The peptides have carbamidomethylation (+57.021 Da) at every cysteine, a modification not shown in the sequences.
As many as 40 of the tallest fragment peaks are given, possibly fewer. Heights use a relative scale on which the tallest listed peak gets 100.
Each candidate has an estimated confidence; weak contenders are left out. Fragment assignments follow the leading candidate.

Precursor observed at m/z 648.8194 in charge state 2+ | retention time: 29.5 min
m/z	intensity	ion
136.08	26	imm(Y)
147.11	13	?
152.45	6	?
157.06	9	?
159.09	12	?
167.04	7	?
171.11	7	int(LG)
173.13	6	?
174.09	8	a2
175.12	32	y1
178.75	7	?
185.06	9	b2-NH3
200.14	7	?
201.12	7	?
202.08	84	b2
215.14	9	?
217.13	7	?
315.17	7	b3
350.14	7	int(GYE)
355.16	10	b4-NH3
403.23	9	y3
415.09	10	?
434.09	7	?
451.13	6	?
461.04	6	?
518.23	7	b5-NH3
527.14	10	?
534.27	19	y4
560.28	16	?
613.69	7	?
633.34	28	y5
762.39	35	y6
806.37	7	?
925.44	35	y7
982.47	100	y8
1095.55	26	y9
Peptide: SNLGYEVMLDR
How sure: 99%
Runners-up: none in contention
Monoisotopic mass: 1295.6180 Da
Precursor mass error: +4.8 ppm
Intensity explained: 74%
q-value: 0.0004
Measured neutral mass: 1295.624 Da
Order taken from the database: S1-N2, L9-D10

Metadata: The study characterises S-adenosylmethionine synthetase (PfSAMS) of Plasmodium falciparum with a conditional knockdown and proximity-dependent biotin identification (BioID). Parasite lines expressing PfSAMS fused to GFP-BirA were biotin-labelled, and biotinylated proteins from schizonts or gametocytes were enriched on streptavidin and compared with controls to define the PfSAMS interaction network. Recorded for this sample: organism: Plasmodium falciparum; strain: NF54; extract: streptavidin pull-down of biotinylated proteins; method: nanoLC-MS/MS Orbitrap Exploris 480 DDA positive mode. Digestion was done with trypsin. Fragmentation used: HCD.